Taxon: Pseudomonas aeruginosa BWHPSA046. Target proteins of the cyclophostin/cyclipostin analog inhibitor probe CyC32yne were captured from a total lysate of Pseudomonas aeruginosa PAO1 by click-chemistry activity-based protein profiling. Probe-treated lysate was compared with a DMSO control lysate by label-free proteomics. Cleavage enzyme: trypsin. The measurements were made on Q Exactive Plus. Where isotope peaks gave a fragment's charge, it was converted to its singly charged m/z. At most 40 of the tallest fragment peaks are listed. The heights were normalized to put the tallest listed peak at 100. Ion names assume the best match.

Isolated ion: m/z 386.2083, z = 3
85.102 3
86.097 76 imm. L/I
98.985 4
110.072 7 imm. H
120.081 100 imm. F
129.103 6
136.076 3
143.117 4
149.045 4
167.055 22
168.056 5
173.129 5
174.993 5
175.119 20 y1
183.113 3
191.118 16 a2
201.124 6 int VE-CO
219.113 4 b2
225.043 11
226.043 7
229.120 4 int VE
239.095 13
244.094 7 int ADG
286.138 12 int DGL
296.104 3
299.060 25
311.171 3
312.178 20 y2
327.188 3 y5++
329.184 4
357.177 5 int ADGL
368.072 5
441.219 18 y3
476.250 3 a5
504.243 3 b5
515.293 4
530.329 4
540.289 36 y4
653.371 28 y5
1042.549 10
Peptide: FADGLIVEHR
Chance of being right: 0.99
Modifications: none
Molecular formula: C52H81N15O15
Matched intensity: 71%
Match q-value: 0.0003
Neutral mass: 1155.603 Da
Stretches of unproven order: F1-A2, D3-L5